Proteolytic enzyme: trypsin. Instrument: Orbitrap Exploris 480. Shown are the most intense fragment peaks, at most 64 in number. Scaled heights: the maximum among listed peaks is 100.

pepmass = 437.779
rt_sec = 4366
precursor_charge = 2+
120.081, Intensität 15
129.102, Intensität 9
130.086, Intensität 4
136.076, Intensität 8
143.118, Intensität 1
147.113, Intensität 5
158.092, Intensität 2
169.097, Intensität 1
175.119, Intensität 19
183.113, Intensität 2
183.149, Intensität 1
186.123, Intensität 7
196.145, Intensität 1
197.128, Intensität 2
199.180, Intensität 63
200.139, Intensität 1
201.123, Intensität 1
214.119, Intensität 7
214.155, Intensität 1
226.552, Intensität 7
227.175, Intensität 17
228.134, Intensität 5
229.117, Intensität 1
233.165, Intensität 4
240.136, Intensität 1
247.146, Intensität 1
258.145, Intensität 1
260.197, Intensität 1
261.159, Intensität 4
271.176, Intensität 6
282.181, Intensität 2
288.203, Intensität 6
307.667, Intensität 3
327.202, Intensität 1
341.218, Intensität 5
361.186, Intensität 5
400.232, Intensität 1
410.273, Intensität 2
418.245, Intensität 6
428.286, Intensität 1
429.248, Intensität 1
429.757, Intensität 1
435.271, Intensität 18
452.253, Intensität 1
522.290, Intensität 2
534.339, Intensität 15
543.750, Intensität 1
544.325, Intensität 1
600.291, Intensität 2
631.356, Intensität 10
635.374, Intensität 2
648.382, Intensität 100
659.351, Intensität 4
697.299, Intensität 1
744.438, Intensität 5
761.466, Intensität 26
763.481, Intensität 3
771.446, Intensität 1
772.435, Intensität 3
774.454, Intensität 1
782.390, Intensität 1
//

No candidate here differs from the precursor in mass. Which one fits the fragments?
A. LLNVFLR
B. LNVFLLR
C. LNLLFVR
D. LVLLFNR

Pick A, LLNVFLR.

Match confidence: almost certain
Fragment assignments: 120.081 = F immonium; 158.092 = y1-NH3+; 175.119 = y1+; 186.123 = int NV-CO; 199.180 = a2+; 200.139 = int LN-CO; 214.119 = int NV; 227.175 = b2+; 228.134 = int LN; 233.165 = int FL-CO; 247.146 = int VF; 261.159 = int FL; 271.176 = y2-NH3+; 288.203 = y2+; 327.202 = int LNV; 341.218 = b3+; 361.186 = int NVF; 418.245 = y3-NH3+; 435.271 = y3+; 534.339 = y4+; 631.356 = y5-NH3+; 648.382 = y5+; 744.438 = y6-NH3+; 761.466 = y6+